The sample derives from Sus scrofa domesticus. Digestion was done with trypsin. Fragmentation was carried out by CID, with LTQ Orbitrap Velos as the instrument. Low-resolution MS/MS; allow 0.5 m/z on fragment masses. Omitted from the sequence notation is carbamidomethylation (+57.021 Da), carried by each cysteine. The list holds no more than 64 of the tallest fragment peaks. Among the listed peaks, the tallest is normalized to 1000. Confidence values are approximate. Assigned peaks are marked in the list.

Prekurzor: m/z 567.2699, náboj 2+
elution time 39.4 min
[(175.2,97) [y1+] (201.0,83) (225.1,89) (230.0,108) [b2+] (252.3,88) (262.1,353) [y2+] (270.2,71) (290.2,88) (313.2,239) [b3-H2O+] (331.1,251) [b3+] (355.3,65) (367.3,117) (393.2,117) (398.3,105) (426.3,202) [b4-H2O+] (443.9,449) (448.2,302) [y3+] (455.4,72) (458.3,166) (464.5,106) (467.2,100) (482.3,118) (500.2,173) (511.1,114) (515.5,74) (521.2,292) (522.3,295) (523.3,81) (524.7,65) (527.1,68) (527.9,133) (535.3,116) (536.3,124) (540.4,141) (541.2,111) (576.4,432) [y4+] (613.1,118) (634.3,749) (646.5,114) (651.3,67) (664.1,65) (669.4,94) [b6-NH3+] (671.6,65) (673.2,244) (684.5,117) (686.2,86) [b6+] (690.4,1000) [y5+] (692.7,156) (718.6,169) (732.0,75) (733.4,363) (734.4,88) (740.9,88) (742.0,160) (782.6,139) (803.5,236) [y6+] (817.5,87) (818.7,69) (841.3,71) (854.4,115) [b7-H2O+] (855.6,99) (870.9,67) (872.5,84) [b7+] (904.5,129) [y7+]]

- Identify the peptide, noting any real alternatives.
  #1 DNTLNQWSR - near certain

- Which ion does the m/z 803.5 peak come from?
  Peak m/z 803.5 -> y6+: the last 6 residues (LNQWSR), charge 1+.

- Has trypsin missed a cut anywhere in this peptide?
  No missed sites.

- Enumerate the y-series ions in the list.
  y1, y2, y3, y4, y5, y6 and y7.

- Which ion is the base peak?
  Identity of m/z 690.4: y5+ - the last 5 residues (NQWSR), charge 1+.